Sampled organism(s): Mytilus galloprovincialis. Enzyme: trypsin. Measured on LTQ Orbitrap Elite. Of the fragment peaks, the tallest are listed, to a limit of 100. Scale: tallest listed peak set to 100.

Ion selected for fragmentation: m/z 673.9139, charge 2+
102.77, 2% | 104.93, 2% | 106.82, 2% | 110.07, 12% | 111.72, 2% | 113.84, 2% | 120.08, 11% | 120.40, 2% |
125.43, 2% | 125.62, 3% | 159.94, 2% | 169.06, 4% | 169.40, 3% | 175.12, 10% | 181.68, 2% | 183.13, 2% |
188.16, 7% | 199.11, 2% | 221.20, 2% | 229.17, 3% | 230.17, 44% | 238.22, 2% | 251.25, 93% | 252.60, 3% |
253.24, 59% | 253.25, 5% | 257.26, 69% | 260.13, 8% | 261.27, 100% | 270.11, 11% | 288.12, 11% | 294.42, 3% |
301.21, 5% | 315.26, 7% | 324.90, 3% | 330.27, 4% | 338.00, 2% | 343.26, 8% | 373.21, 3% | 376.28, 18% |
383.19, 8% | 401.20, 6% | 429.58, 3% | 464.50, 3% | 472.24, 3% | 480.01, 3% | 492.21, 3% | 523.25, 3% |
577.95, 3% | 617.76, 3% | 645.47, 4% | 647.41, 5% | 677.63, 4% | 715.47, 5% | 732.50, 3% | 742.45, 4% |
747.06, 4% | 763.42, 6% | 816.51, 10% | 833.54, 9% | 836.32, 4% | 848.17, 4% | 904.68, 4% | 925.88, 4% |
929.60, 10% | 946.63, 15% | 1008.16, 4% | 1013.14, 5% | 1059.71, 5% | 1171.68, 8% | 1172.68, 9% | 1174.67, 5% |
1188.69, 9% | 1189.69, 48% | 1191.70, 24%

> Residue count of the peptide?
Its length is 10 residues.

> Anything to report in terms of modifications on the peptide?
Yes, the peptide bears acetylation on the N-terminus and a TMT 6/10/11-plex tag on K9.

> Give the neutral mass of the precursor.
Result 1345.813 Da; calc: (m/z − 1.00728) × 2.

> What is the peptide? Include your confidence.
(+42.01)-SGTILTSLK(+229.16)R 0.99

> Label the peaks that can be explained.
169.06: b2-18
175.12: y1
230.17: whole tag
260.13: a3
270.11: b3-18
288.12: b3
373.21: a4
383.19: b4-18
401.20: b4
645.47: y3
715.47: y4-17
732.50: y4
816.51: y5-17
833.54: y5
929.60: y6-17
946.63: y6
1059.71: y7

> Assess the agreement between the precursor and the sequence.
Referenced to the computed m/z of 673.9139, the error is 0.0 ppm.